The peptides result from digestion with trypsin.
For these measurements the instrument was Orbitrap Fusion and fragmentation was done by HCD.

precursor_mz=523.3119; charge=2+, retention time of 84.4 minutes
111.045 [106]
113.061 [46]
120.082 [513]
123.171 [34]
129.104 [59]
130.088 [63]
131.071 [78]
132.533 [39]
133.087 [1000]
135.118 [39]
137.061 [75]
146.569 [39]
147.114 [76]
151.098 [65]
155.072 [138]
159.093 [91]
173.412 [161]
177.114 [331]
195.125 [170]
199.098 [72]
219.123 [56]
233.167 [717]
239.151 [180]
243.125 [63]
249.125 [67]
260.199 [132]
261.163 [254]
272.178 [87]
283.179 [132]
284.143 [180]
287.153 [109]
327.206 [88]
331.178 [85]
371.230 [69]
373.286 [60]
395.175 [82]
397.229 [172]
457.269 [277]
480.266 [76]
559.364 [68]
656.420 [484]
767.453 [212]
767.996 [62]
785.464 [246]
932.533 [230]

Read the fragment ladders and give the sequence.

From precursor m/z 523.3119 and charge 2+, the neutral mass comes to 1044.609 Da.

We read the y series from the C-terminus, starting from water plus a proton (19.018):
y1 147.114: +128.096 = K
y2 260.199: +113.085 = L/I
y3 373.286: +113.087 = L/I
y4 559.364: +186.078 = W
y5 656.420: +97.056 = P
y6 785.464: +129.044 = E
y7 932.533: +147.069 = F
Spacing between the final y ion and MH+: 113.08 = L/I

The peptide LFEPWIIK is the match, with a theoretical mass of 1044.601 Da. Caveat: nothing in these steps tells L from I.

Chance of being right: 0.99
Labelled peaks:
233.167  a2+
120.082  imm(F)
656.420  y5+
261.163  b2+
785.464  y6+
932.533  y7+
767.453  y6-H2O+
284.143  PW internal
397.229  PWI internal
260.199  y2+
159.093  imm(W)
147.114  y1+
559.364  y4+
130.088  y1-NH3+
373.286  y3+
129.104  y1-H2O+